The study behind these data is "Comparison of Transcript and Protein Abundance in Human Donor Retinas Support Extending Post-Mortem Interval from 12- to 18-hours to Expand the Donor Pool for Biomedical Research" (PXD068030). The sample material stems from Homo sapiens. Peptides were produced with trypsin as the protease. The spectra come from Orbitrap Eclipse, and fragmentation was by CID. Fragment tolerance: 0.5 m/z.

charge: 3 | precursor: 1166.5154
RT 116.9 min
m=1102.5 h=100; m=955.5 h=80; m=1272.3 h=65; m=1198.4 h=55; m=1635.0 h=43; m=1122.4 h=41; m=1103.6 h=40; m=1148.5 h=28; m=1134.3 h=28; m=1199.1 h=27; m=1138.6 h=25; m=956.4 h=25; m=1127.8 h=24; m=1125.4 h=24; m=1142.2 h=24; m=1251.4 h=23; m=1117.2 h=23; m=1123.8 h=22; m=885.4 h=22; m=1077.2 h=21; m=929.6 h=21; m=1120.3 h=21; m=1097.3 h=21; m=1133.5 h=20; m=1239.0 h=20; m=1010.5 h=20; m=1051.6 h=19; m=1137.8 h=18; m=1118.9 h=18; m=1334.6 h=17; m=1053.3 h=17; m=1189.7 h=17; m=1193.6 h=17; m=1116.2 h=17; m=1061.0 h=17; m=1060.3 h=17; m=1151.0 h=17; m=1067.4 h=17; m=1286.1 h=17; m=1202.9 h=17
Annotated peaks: 955.5: y9 | 1102.5: y10 +F | 1122.4: b8 | 1193.6: b9 +A | 929.6: b14^2+ | 1142.2: b17^2+ +FDY | 1198.4: b18^2+ +I | 1272.3: b19^2+ +F | 1635.0: b26^2+ | 1051.6: b16-H2O^2+ | 1189.7: b18-H2O^2+ | 956.4: y9 iso1 | 1103.6: y10 iso1
Leading candidate: [TMTpro]-VQTDDGSDAGWEEYFDYIFPEDAANQPN (prob. 0.60)